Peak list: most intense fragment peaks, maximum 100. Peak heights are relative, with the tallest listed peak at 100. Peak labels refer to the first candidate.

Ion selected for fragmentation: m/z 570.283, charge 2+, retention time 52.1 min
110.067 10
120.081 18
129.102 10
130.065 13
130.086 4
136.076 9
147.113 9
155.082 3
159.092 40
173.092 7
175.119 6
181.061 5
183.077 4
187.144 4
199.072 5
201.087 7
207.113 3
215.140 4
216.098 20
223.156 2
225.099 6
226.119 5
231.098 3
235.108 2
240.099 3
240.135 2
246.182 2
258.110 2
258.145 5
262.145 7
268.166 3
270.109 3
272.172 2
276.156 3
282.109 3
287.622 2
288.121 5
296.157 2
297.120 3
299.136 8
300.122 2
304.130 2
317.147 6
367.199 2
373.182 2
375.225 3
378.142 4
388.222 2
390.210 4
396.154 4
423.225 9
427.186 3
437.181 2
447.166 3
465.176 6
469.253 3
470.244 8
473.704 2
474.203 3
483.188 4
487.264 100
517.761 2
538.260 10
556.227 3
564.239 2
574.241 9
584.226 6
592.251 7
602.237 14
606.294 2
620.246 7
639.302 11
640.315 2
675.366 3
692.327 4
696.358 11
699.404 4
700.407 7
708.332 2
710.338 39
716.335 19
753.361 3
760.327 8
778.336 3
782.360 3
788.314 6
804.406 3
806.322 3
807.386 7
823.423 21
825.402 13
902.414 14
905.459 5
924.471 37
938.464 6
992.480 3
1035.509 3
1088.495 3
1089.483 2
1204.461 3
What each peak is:
* 147.113 = y1
* 276.156 = y2
* 423.225 = y3
* 639.302 = y5
* 710.338 = y6
* 823.423 = y7
* 924.471 = y8
* 216.098 = b2
* 317.147 = b3
* 129.102 = y1-H2O
* 130.086 = y1-NH3
* 258.145 = y2-H2O
* 692.327 = y6-H2O
* 1035.509 = y9-NH3
* 517.761 = y9-H2O++
* 199.072 = b2-NH3
* 299.136 = b3-H2O
* 300.122 = b3-NH3
* 270.109 = internal-ATD-H2O
* 288.121 = internal-ATD
* 120.081 = Imm-F
Proposed peptides:
  SQTIATDFEK (prob. 99%)
Modifications: none; Calculated mass: 1138.5506 Da; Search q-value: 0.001; Precursor neutral mass: 1138.551 Da

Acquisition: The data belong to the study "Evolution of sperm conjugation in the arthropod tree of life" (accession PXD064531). Recorded for this sample: organism: Cuerna striata; material: spermatostyles (pooled from several males); extract: SDS-PAGE gel slice, in-gel tryptic digest; fraction: gel slice 4. Peptides were generated by digestion with trypsin. The peptides were measured on Orbitrap Fusion Lumos.